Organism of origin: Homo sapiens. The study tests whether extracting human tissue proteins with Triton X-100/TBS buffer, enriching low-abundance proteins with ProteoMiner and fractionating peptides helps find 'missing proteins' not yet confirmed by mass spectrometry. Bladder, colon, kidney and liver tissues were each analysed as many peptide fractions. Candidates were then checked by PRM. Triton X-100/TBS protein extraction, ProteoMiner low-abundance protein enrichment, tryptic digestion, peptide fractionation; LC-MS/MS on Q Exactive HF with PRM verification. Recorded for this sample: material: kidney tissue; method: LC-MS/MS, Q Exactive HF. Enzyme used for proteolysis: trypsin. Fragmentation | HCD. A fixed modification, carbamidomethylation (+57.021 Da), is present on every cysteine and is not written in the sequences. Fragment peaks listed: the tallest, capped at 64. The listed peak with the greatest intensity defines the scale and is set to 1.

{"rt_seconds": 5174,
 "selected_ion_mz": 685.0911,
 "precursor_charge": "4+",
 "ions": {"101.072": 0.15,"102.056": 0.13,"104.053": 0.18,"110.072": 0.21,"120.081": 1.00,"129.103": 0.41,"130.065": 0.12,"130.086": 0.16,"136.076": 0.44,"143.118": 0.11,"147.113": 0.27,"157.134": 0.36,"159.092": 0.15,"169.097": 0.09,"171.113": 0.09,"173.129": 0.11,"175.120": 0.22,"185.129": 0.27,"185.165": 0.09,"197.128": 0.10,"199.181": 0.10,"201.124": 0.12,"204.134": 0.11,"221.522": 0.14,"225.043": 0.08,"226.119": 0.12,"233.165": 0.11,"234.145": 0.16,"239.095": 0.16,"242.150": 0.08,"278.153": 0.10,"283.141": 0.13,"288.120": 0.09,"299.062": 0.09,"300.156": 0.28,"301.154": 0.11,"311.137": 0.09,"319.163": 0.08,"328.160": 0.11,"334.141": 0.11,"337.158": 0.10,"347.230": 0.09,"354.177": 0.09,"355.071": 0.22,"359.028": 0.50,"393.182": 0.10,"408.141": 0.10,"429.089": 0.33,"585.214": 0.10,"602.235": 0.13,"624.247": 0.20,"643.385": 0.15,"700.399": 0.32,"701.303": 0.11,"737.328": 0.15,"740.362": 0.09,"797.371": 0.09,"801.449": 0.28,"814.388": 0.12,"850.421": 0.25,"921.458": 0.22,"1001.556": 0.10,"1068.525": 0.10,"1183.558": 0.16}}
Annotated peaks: y_1+ 147.113; y_2+ 234.145; y_3+ 347.230; y_6+ 643.385; y_7+ 700.399; y_8+ 801.449; y_10+ 1001.556; b_4+ 328.160; b_6+ 602.235; b_7+ 701.303; b_8+ 814.388; y_1-H2O+ 129.103; y_1-NH3+ 130.086; y_4-NH3++ 201.124; b_4-NH3+ 311.137; b_6-NH3+ 585.214; b_8-NH3+ 797.371; a_1+ 101.072; int(GPQ) 283.141; int(GPQA) 354.177; E immonium 102.056; M immonium 104.053; F immonium 120.081
Proposed peptide: QGAACNVLFVNSVDMESLTGPQAISK via the M+1 peak [high]
Modified residues: only the fixed ones | Formula: C116H190N32O40S2 | Share of listed intensity explained: 40% | Cleavages seen: 11 of 25 | Source protein: Tensin-1 (TNS1, Q9HBL0) | Taxon: Homo sapiens | Observed mass: 2736.335 Da (M+1 peak) | Order taken from the database: Q1-A4, C5-N6, F9-E16, S17-L18, P21-A23